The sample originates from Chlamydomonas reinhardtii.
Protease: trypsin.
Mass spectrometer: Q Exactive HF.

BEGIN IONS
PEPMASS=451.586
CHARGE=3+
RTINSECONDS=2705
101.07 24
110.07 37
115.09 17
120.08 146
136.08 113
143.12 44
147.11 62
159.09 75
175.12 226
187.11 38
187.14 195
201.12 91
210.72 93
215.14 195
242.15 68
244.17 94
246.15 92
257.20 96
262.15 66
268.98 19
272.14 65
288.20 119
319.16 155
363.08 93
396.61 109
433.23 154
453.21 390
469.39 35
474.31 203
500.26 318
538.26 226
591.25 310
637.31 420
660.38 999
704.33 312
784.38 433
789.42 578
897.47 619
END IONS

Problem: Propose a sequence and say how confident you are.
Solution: TLLQLFHGGGGPR 99%

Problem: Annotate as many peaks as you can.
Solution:
101.07	imm. Q
110.07	imm. H
120.08	imm. F
175.12	y1
187.14	a2
215.14	b2
319.16	y7++
500.26	y6
637.31	y7
784.38	y8
897.47	y9

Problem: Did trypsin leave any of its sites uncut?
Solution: No missed cleavages.

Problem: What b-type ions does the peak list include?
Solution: b2.